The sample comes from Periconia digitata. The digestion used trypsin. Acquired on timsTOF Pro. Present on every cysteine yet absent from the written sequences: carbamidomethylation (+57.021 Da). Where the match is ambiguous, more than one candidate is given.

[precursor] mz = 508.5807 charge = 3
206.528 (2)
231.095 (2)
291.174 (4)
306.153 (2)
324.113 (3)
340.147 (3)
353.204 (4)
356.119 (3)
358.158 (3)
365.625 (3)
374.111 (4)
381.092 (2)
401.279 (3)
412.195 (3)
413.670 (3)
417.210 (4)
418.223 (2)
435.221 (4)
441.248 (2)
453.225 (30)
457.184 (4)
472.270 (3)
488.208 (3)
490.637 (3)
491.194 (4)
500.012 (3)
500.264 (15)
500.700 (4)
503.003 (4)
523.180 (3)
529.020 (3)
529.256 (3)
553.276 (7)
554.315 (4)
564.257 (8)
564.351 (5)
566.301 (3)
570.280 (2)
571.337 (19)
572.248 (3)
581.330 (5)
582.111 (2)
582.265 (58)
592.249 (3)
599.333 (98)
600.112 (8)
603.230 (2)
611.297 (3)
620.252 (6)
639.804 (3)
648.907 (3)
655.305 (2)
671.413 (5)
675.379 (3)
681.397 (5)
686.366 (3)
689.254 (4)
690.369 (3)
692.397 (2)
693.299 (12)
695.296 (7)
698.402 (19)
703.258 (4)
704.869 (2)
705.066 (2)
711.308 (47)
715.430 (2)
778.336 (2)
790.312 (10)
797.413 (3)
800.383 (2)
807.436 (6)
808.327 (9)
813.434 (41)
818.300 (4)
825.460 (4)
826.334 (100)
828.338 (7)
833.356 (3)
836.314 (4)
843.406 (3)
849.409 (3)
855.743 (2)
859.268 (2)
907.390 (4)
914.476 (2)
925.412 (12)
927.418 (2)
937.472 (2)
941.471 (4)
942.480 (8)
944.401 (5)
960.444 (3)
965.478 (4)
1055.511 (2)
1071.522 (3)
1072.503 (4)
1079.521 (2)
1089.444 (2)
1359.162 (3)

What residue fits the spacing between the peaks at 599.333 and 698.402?
Taking the difference yields 99.069, in agreement with valine (V), residue mass 99.068.

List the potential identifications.
KLEEVVDEEFMR, almost certain

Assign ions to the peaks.
306.153 y2; 453.225 y3; 582.265 y4; 711.308 y5; 826.334 y6; 413.670 y6(2+); 925.412 y7; 500.264 b4; 599.333 b5; 698.402 b6; 813.434 b7; 942.480 b8; 1071.522 b9; 564.257 y4-H2O; 693.299 y5-H2O; 808.327 y6-H2O; 907.390 y7-H2O; 581.330 b5-H2O; 472.270 a4; 571.337 a5; 914.476 a8; 340.147 int. EEV-H2O; 358.158 int. EEV

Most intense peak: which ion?
The peak at m/z 826.334 comes from y6, that is, the last 6 residues (DEEFMR), charge 1+.

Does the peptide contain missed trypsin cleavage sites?
The number of missed sites is 1: after K1.

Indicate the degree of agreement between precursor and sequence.
Referenced to the computed m/z of 508.5852, the error is -8.8 ppm.